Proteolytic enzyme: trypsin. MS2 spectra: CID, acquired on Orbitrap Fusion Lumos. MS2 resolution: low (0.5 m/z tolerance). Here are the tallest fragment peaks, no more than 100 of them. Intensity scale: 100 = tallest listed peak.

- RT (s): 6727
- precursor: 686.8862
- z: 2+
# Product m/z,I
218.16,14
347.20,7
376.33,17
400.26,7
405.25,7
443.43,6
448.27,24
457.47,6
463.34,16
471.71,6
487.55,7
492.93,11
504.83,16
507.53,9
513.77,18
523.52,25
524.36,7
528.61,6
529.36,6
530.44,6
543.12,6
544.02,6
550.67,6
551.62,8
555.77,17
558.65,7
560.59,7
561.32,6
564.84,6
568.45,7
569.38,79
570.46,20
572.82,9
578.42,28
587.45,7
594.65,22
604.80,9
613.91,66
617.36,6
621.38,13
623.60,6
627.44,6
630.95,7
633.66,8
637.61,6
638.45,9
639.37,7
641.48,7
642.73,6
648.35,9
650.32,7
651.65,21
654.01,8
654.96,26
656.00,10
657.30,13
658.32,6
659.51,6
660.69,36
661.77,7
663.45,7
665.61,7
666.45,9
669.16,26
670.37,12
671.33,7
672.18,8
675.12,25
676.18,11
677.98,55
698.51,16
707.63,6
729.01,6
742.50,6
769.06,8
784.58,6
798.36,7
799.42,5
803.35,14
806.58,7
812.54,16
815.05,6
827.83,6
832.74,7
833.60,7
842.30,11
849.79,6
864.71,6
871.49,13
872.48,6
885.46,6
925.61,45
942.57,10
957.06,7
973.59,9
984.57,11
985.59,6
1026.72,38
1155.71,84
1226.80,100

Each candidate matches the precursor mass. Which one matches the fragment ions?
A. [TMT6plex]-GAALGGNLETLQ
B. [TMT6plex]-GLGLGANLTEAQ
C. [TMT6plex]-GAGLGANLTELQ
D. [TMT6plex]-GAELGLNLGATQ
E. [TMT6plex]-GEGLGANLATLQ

B, [TMT6plex]-GLGLGANLTEAQ. For the b and y ions, the match counts are 2 for A, 17 for B, 4 for C, 4 for D and 3 for E.

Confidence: very strong, 99%
Fragment ions:
1226.80 b11
1155.71 b10
677.98 parent-H2O++
925.61 b8
1026.72 b9
448.27 y4
570.46 b4
812.54 b7
698.51 b6
218.16 y2
803.35 y8
973.59 y10
400.26 b2
347.20 y3
561.32 y5
627.44 b5
784.58 a7
457.47 b3